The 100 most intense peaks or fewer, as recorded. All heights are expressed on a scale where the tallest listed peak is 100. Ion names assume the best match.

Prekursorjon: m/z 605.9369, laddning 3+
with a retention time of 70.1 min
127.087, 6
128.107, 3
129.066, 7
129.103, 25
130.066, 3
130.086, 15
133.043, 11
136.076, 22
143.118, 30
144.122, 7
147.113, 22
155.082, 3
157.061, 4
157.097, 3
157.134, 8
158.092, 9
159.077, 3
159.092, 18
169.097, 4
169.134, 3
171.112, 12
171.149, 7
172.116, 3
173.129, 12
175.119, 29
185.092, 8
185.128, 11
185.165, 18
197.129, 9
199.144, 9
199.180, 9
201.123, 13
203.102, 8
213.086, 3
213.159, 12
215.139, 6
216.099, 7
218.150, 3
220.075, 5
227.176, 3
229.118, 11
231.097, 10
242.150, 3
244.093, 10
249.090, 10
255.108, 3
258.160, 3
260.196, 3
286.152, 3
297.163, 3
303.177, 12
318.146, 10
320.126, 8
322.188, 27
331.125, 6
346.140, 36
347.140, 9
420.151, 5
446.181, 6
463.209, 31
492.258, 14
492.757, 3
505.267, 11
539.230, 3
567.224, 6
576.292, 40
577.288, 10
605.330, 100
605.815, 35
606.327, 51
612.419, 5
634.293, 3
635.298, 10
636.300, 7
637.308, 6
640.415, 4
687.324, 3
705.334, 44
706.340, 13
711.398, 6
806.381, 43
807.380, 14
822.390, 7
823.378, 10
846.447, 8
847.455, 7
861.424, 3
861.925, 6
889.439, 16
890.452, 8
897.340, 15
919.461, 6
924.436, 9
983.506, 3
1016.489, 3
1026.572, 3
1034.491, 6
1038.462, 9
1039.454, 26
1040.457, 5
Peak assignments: y1 = 175.119; y2 = 303.177; y3 = 463.209; y4 = 576.292; y5 = 705.334; y6 = 806.381; y7 = 919.461; y8 = 1034.491; b2 = 249.090; b4 = 420.151; b5 = 567.224; b9 = 897.340; y1-NH3 = 158.092; y2-NH3 = 286.152; y3-NH3 = 446.181; y5-H2O = 687.324; y8-H2O = 1016.489; b2-CH4SO = 185.092; a5 = 539.230; internal SGA = 216.099; internal GAD = 244.093; internal SGAD = 331.125; imm C(cam) = 133.043; y5 isotope = 706.340; y6 isotope = 807.380
Likeliest peptide: M(ox)TNGFSGADLTEIC(cam)QR
Match probability: 99%
Mods: oxidation on M1 and carbamidomethylation on C14
Theoretical neutral mass: 1814.7927 Da
Share of listed intensity explained: 29%
Cleavages seen: 11 of 15
Protein match: Transitional endoplasmic reticulum ATPase (VCP, P55072)
Residues: 678-693
Species: Homo sapiens
Order not shown by the fragments: M1-T2, N3-G4, S6-A8

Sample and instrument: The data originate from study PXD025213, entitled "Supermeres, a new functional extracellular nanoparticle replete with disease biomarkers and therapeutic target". This sample is of Homo sapiens origin. Proteolysis was carried out with trypsin. The mass spectrometer used was Q Exactive Plus, with HCD as the fragmentation method.